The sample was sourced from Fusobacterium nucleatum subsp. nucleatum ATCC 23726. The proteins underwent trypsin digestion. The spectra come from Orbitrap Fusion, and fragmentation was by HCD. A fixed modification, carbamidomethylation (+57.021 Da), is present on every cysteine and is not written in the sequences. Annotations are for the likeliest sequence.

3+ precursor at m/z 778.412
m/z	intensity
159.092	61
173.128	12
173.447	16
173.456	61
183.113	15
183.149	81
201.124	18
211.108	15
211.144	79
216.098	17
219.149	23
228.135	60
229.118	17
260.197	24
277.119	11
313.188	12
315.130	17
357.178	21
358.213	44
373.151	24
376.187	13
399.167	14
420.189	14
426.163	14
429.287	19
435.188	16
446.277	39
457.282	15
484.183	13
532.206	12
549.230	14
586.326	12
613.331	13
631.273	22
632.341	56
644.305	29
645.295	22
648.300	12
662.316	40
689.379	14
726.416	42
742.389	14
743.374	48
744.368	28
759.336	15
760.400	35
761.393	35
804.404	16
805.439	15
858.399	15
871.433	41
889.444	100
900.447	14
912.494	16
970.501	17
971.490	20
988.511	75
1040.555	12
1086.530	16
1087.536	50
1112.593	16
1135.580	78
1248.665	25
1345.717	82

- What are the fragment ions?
  260.20	y2
446.28	y3
632.34	y5
760.40	y6
1135.58	y9
1248.67	y10
228.14	b2
662.32	b6
889.44	b8
988.51	b9
1345.72	b12
742.39	y6-H2O
211.11	b2-NH3
644.31	b6-H2O
645.30	b6-NH3
743.37	b7-H2O
871.43	b8-H2O
970.50	b9-H2O
971.49	b9-NH3
183.15	PL-CO internal
201.12	EV-CO internal
211.14	PL internal
216.10	NT internal
229.12	EV internal
277.12	FE internal
315.13	EQG internal
357.18	EVQ internal
358.21	PLF internal
373.15	GEW internal
376.19	FEV internal
420.19	NTGF internal
435.19	TGFE internal
457.28	VPLF internal
586.33	PLFVE internal
159.09	immonium W

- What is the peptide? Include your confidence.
  INTGFEVQVPLFVEQGEWIK (confidence 99%)

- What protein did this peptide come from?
  Elongation factor P (efp, Q8R5X5), residues 154 to 173.

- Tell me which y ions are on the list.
  y2, y3, y5, y6, y9 and y10.